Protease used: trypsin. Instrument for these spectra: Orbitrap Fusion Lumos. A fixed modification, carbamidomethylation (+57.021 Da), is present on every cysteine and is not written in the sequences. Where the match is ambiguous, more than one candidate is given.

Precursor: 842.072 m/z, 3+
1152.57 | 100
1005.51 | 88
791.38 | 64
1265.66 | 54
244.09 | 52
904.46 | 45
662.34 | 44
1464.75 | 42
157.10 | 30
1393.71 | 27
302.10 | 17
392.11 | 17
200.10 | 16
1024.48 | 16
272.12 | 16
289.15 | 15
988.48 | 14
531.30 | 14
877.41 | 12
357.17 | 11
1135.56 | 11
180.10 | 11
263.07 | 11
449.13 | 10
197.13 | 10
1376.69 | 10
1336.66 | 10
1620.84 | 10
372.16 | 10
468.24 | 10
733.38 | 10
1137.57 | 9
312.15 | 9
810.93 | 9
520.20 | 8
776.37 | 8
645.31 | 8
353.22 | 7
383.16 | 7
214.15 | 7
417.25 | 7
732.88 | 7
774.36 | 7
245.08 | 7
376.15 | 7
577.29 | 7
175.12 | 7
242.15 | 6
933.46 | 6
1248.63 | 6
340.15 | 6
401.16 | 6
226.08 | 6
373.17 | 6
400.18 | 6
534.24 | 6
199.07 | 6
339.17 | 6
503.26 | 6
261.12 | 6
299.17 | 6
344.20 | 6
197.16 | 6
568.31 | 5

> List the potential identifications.
GVDQLM[+15.9949]DEGVAQLFTLEMNNRK
Conf.: 99%

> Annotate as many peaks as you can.
y3 at 417.25; y4 at 531.30; y5 at 662.34; y6 at 791.38; y7 at 904.46; y8 at 1005.51; y8++ at 503.26; y9 at 1152.57; y10 at 1265.66; y11 at 1393.71; y12 at 1464.75; y12++ at 732.88; y14 at 1620.84; y14++ at 810.93; b2 at 157.10; b3 at 272.12; b4 at 400.18; y5-NH3 at 645.31; y6-NH3 at 774.36; y8-NH3 at 988.48; y9-NH3 at 1135.56; y10-NH3 at 1248.63; y11-NH3 at 1376.69; b4-NH3 at 383.16; AQ internal at 200.10; QL-CO internal at 214.15; QL internal at 242.15; DQ internal at 244.09; DE internal at 245.08; LM[+15.9949] internal at 261.12; M[+15.9949]D internal at 263.07; VAQ internal at 299.17; DEG internal at 302.10; DQL internal at 357.17; LM[+15.9949]D internal at 376.15; M[+15.9949]DE internal at 392.11; DEGV internal at 401.16; M[+15.9949]DEG internal at 449.13; y12++ 13C at 733.38

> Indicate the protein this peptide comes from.
Peptide chain release factor 3 (prfC, A5FIJ7), residues 413 to 434.

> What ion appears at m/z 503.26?
You are looking at y8++ at m/z 503.26, which corresponds to the last 8 residues (TLEMNNRK), charge 2+.